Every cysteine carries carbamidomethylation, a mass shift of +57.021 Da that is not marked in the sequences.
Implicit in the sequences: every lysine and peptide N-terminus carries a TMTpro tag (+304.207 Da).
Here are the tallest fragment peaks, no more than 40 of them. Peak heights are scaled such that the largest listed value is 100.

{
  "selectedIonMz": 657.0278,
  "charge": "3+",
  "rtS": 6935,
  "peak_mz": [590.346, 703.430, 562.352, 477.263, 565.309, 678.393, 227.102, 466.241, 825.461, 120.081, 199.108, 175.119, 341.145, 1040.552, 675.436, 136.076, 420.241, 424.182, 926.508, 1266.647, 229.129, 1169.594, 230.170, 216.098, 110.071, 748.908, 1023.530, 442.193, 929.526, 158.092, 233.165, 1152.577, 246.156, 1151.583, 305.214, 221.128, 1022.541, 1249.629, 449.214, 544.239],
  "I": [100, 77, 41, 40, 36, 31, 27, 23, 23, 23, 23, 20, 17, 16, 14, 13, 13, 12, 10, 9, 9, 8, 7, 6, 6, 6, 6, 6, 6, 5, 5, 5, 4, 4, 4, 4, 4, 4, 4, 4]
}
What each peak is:
175.119  y1
246.156  y2
466.241  y4
565.309  y5
678.393  y6
825.461  y7
926.508  y8
1040.552  y9
1169.594  y10
1266.647  y11
420.241  b1
477.263  b2
590.346  b3
703.430  b4
929.526  b6
158.092  y1-NH3
229.129  y2-NH3
449.214  y4-NH3
1022.541  y9-H2O
1023.530  y9-NH3
1151.583  y10-H2O
1152.577  y10-NH3
1249.629  y11-NH3
562.352  a3
675.436  a4
199.108  internal-PE-CO
216.098  internal-NT
227.102  internal-PE
341.145  internal-PEN
442.193  internal-PENT
120.081  Imm-F
136.076  Imm-Y
305.214  intact tag
Suggested sequence: DGLLPENTFIVGYAR
Certainty: 0.99
Alternatives: nothing close
Modified residues: only the fixed ones
Theoretical neutral mass: 1968.0641 Da
Bonds covered: 13 of 14
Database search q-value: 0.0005
Protein: Glucose-6-phosphate 1-dehydrogenase (G6PD, P11413)
Protein positions: 58-72

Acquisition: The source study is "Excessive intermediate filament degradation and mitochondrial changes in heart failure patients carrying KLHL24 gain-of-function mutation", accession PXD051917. The sample was prepared from Homo sapiens. Proteins were cut into peptides with trypsin. Which instrument and fragmentation? Orbitrap Exploris 480 and HCD.